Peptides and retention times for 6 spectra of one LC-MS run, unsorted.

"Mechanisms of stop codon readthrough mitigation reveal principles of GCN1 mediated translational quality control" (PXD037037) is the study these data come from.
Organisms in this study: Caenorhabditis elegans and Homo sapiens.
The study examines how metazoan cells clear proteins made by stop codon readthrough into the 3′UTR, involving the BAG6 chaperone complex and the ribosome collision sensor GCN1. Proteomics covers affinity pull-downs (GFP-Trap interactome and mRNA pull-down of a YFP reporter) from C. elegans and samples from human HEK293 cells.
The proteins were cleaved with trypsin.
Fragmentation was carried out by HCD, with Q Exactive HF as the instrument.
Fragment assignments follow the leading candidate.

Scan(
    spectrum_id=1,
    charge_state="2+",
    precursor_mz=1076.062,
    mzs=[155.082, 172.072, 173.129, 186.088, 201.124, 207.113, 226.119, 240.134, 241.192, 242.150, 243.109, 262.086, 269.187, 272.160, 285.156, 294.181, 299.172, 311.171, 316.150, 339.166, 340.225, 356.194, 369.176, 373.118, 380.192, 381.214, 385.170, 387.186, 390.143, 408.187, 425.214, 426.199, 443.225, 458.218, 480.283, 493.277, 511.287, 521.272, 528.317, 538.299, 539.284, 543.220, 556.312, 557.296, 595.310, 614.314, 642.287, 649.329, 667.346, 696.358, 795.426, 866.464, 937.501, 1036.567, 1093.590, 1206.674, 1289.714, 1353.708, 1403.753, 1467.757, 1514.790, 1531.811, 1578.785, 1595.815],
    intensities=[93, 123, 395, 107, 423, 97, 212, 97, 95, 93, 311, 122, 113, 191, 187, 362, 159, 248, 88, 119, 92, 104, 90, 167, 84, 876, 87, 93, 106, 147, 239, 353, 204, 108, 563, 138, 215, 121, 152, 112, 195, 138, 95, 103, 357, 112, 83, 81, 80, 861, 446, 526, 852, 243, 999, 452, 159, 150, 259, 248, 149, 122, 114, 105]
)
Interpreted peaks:
294.18 y2
381.21 y3
480.28 y4
595.31 y5
696.36 y6
795.43 y7
866.46 y8
937.50 y9
1036.57 y10
1093.59 y11
1206.67 y12
1353.71 y13
1467.76 y14
1595.82 y15
201.12 b2
272.16 b3
443.23 b5
556.31 b6
1289.71 y13-64
1403.75 y14-64
1531.81 y15-64
1578.79 y15-17
369.18 b4-17
425.21 b5-18
426.20 b5-17
538.30 b6-18
539.28 b6-17
667.35 b7-17
173.13 a2
528.32 a6
172.07 internal-NG
186.09 internal-AN
242.15 internal-LQ
243.11 internal-QN
262.09 internal-NM(+15.99)
285.16 internal-NGL
299.17 internal-LAN
316.15 internal-VTD
356.19 internal-LQN
387.19 internal-AVTD
390.14 internal-QNM(+15.99)
Peptide: SLANGLQNM(+15.99)LGVAAVTDVSFK
Posterior probability: 0.99
Lower-ranked matches: n/a
Elution time: 141.3 minutes

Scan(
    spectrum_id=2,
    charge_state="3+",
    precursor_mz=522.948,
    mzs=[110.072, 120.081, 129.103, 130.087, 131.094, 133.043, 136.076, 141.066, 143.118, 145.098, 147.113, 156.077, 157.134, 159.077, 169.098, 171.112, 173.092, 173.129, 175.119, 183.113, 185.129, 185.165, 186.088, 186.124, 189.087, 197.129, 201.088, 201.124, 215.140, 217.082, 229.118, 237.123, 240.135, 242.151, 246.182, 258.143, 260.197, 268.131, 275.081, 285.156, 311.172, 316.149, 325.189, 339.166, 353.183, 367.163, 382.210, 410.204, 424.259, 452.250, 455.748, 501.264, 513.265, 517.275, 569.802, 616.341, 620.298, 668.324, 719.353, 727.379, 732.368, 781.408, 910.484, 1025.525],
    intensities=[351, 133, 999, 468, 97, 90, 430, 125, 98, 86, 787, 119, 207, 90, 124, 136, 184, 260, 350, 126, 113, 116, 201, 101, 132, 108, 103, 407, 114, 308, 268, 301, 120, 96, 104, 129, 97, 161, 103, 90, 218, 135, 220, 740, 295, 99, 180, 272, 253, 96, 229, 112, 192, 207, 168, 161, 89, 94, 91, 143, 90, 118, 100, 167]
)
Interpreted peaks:
147.11 y1
260.20 y2
910.48 y7
455.75 y7^2
1025.53 y8
513.27 y8^2
569.80 y9^2
727.38 y12^2
201.12 b2
129.10 y1-18
130.09 y1-17
183.11 b2-18
173.13 a2
517.28 precursor-17^3
316.15 internal-SEV
110.07 imm. H
Peptide: LSEVIN(+0.98)NRHENIK
Posterior probability: 0.98
Lower-ranked matches: n/a
Elution time: 44.5 minutes

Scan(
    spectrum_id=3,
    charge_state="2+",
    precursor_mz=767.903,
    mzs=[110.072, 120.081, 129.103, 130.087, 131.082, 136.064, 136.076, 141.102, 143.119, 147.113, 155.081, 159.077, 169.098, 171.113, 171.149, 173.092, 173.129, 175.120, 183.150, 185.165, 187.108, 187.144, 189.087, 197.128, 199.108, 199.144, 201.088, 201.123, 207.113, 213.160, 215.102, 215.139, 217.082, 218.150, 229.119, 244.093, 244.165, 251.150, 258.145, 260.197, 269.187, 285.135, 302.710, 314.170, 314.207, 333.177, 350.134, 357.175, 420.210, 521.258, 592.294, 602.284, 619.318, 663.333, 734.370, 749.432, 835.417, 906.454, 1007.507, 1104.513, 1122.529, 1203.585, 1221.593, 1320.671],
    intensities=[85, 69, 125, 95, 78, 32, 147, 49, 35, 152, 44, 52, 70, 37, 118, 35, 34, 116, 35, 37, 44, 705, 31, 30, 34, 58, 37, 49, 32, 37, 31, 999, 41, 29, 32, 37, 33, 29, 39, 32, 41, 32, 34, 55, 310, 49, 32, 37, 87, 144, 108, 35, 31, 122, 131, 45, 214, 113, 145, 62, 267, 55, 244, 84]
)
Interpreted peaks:
147.11 y1
333.18 y3
420.21 y4
521.26 y5
592.29 y6
663.33 y7
734.37 y8
835.42 y9
906.45 y10
1007.51 y11
1122.53 y12
1221.59 y13
1320.67 y14
215.14 b2
314.21 b3
129.10 y1-18
130.09 y1-17
258.15 y2-18
1104.51 y12-18
1203.59 y13-18
197.13 b2-18
187.14 a2
155.08 internal-TA-18
171.15 internal-VV-28
173.09 internal-TA
185.17 internal-LV-28
187.11 internal-VD-28
189.09 internal-TS
199.14 internal-VV
213.16 internal-LV
215.10 internal-VD
217.08 internal-DT
314.17 internal-VVD
Peptide: TLVVDTATAAATSGEK
Posterior probability: 0.99
Lower-ranked matches: n/a
Elution time: 79.8 minutes

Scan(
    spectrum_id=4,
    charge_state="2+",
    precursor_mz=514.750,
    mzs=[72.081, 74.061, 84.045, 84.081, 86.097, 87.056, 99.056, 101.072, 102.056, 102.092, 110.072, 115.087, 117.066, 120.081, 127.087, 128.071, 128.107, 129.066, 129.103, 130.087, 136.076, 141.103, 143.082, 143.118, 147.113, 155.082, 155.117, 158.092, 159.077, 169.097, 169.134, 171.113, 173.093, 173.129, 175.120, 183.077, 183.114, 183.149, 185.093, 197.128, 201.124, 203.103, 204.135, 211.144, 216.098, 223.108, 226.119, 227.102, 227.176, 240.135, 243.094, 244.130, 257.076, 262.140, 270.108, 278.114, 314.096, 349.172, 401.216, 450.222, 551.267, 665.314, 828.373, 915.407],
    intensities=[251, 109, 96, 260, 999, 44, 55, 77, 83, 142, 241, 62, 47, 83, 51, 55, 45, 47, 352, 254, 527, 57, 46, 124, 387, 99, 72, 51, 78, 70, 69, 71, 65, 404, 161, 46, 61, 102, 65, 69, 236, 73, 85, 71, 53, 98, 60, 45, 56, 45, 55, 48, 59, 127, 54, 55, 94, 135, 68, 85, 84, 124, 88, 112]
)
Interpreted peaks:
147.11 y1
262.14 y2
349.17 y3
450.22 y4
551.27 y5
665.31 y6
828.37 y7
915.41 y8
201.12 b2
129.10 y1-18
130.09 y1-17
244.13 y2-18
183.11 b2-18
173.13 a2
185.09 internal-TT-18
203.10 internal-TT
216.10 internal-NT
278.11 internal-YN
74.06 imm. T
84.08 imm. K-17
86.10 imm. L/I
87.06 imm. N
136.08 imm. Y
Peptide: LSYNTTSN(+0.98)K
Posterior probability: 0.99
Lower-ranked matches: n/a
Elution time: 26.3 minutes

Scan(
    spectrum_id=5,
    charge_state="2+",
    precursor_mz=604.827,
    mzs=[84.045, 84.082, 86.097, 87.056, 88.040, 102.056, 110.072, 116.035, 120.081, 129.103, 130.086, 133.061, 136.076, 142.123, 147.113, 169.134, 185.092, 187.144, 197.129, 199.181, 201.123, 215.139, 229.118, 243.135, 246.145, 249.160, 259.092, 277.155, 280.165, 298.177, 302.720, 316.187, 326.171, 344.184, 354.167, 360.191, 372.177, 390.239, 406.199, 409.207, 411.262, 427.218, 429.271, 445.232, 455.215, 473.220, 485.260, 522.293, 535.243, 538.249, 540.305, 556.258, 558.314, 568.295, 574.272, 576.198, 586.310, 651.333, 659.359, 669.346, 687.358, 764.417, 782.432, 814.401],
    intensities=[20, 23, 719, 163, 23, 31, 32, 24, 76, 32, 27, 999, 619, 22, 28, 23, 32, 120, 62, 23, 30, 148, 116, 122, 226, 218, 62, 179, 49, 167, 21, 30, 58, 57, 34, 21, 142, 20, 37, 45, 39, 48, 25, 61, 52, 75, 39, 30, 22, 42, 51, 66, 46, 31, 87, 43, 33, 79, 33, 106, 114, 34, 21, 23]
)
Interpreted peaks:
133.06 y1
246.15 y2
409.21 y3
522.29 y4
651.33 y5
215.14 b2
316.19 b3
429.27 b4
558.31 b5
687.36 b6
116.04 y1-17
229.12 y2-17
197.13 b2-18
298.18 b3-18
411.26 b4-18
540.31 b5-18
669.35 b6-18
782.43 b7-18
187.14 a2
659.36 a6
243.14 internal-LE
249.16 internal-IY-28
259.09 internal-EE
277.16 internal-IY
326.17 internal-TLE-18
344.18 internal-TLE
354.17 internal-LEE-18
372.18 internal-LEE
390.24 internal-IYL
406.20 internal-EIY
445.23 internal-TTLE
485.26 internal-LEEI
535.24 internal-EEIY
84.05 imm. E-18
86.10 imm. L/I
87.06 imm. N
102.06 imm. E
136.08 imm. Y
Peptide: ITTLEEIYLN
Posterior probability: 0.99
Lower-ranked matches: n/a
Elution time: 140.2 minutes

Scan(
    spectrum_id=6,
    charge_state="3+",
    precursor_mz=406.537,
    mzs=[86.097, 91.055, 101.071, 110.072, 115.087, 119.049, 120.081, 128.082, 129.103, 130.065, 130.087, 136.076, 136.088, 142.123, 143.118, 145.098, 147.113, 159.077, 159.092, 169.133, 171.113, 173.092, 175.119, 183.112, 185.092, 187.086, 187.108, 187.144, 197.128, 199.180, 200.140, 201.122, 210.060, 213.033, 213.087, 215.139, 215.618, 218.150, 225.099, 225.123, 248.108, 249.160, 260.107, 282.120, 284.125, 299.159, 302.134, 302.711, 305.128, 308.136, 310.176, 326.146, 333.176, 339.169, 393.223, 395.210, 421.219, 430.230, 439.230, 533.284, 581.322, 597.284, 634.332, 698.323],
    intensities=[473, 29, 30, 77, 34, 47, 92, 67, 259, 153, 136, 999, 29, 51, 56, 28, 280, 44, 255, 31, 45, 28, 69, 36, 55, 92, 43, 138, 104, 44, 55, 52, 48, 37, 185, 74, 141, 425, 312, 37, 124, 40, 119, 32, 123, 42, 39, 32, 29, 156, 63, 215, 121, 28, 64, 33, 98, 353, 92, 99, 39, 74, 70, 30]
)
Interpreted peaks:
147.11 y1
218.15 y2
333.18 y3
430.23 y4
215.62 y4^2
225.10 b2
326.15 b3
439.23 b4
129.10 y1-18
130.09 y1-17
200.14 y2-18
201.12 y2-17
308.14 b3-18
421.22 b4-18
185.09 internal-PD-28
187.14 internal-TI-28
197.13 internal-TI-18
213.09 internal-PD
215.14 internal-TI
284.13 internal-PDA
86.10 imm. L/I
110.07 imm. H
136.08 imm. Y
159.09 imm. W
Peptide: SHTIWYPDAK
Posterior probability: 0.99
Lower-ranked matches: n/a
Elution time: 62.9 minutes